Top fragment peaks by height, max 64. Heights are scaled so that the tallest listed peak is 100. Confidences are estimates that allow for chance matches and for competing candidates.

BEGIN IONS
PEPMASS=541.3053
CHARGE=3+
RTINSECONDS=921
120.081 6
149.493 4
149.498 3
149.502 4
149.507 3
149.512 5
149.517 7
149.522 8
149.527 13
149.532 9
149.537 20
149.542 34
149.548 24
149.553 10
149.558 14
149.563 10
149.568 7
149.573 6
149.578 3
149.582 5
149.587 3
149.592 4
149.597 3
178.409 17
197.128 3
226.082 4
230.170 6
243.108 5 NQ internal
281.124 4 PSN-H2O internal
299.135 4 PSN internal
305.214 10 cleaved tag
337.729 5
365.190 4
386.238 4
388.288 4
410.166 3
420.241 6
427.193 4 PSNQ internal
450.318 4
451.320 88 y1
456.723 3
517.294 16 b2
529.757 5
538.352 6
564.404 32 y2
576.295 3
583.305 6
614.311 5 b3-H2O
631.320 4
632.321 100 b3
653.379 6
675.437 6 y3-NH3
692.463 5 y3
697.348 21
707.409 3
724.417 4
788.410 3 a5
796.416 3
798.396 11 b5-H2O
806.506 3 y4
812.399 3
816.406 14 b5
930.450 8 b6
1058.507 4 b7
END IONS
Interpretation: [+304.2071]-PDDPSNQIK[+304.2071] [very high]
Calculated monoisotopic mass: 1620.8968 Da | Precursor mass error: -1.7 ppm | Explained intensity: 49% | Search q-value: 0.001 | Protein: Vigilin (HDLBP, Q00341) | Protein positions: 189-197 | Organism: Homo sapiens

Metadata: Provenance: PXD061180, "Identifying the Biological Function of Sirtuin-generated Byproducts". The sample analysed here came from Homo sapiens. Recorded for this sample: strain: HCT116; material: cell lysate; extract: soluble fraction after 48-58 °C heat gradient; multiplexed treatments: water control, O-acetyl-ADP-ribose, ADP-ribose, nicotinamide, NAD, AMP (1 mM each). The enzyme used for digestion was trypsin. Spectra from Orbitrap Fusion Lumos, fragmentation method HCD.